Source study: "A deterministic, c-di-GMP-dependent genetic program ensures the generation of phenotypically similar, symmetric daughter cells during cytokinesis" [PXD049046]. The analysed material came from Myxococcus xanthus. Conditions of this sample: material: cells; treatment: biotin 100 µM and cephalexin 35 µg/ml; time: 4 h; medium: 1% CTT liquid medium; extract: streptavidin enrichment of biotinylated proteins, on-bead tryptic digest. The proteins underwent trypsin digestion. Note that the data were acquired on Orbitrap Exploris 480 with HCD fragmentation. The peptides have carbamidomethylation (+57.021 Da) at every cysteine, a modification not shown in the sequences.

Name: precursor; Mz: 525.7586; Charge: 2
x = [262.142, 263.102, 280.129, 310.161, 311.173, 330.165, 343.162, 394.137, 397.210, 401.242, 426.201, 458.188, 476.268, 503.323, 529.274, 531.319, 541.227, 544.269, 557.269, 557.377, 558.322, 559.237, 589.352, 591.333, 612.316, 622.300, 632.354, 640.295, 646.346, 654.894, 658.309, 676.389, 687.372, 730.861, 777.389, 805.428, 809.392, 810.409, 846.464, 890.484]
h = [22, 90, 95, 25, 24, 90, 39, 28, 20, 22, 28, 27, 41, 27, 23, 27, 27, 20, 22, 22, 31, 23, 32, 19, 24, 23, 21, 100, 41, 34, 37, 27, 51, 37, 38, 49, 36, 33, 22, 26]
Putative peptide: TIDVDGGLNF
Estimated probability: 90%
Other possibilities: -
Mods: none | Elemental formula: C46H71N11O17 | Precursor mass error: -0.3 ppm | Order taken from the database: T1-D3, V4-D5, N9-F10
Fragment matches: y2-NH3 = 263.102 | y2 = 280.129 | b3 = 330.165 | internal-DGGL = 343.162 | b5 = 544.269 | b7-H2O = 640.295 | b7 = 658.309